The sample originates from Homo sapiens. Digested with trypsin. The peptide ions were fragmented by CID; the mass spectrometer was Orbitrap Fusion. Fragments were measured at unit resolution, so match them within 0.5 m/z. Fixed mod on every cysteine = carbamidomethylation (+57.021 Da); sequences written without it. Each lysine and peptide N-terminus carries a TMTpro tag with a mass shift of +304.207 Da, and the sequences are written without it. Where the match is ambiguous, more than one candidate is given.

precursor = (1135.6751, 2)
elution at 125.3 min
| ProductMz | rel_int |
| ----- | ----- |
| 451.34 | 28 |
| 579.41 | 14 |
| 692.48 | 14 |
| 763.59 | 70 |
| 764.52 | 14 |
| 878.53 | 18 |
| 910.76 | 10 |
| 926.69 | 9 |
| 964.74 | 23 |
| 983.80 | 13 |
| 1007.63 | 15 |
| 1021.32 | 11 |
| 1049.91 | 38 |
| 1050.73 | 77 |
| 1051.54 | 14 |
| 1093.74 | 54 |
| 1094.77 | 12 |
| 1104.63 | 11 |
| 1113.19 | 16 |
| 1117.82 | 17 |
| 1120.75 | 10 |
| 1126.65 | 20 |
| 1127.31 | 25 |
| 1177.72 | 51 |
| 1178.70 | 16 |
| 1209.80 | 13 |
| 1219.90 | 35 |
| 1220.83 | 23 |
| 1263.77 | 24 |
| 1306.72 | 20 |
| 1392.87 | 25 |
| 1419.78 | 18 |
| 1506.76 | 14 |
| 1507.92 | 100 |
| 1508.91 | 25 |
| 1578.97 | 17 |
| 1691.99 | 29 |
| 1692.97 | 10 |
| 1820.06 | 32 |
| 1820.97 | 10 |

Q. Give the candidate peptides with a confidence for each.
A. NKLEGLEDALQK
Est. probability: 99%

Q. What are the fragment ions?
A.
y1: 451.34
y2: 579.41
y3: 692.48
y4: 763.59
y5: 878.53
y6: 1007.63
y7: 1120.75
y8: 1177.72
y9: 1306.72
y10: 1419.78
y11++: 926.69
b3: 964.74
b4: 1093.74
b6: 1263.77
b7: 1392.87
b8: 1507.92
b9: 1578.97
b10: 1691.99
b11: 1820.06
b11++: 910.76
prec-H2O++: 1126.65
y4 isotope: 764.52
b4 isotope: 1094.77
y8 isotope: 1178.70
b8 isotope: 1508.91
b10 isotope: 1692.97
b11 isotope: 1820.97

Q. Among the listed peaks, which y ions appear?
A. y1, y2, y3, y4, y5, y6, y7, y8, y9, y10 and y11.

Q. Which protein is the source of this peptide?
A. Keratin, type II cytoskeletal 6A (KRT6A, P02538), residues 425 to 436; the same sequence is also encoded elsewhere (other genes: 2).

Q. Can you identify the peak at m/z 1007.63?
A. The peak at m/z 1007.63 belongs to y6, i.e. the last 6 residues (EDALQK), charge 1+.